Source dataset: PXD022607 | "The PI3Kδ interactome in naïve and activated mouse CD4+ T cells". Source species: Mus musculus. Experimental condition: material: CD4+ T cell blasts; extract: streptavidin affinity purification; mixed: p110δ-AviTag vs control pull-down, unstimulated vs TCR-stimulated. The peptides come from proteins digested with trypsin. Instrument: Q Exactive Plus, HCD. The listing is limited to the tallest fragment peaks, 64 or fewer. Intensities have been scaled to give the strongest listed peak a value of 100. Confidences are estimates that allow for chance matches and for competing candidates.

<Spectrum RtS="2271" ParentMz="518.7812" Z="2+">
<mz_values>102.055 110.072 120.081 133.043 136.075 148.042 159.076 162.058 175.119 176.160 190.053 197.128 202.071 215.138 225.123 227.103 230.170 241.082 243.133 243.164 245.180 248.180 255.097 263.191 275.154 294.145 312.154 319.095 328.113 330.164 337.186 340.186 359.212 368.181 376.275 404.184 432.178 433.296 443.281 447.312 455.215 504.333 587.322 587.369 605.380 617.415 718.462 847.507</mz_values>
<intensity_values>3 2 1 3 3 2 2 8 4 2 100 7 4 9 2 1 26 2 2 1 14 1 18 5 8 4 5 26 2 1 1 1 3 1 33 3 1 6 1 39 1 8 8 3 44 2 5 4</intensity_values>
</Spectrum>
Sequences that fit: {"(+42.01)-M(+15.99)ELSAAK(+229.16)": "99%"}
Calculated monoisotopic mass: 1035.5473 Da; Error: +0.5 ppm; Explained intensity: 77%; Cleavages seen: 5 of 6; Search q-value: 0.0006; Stretches of unproven order: S4-A5
Fragment ions:
376.275	y1
447.312	y2
605.380	y4
718.462	y5
847.507	y6
190.053	b1
319.095	b2
432.178	b3
587.369	y4-H2O
255.097	b2-CH4SO
368.181	b3-CH4SO
455.215	b4-CH4SO
162.058	a1
404.184	a3
159.076	internal SA
215.138	internal EL-CO
225.123	internal EL-H2O
243.133	internal EL
312.154	internal ELS-H2O
330.164	internal ELS
102.055	imm(E)
230.170	whole tag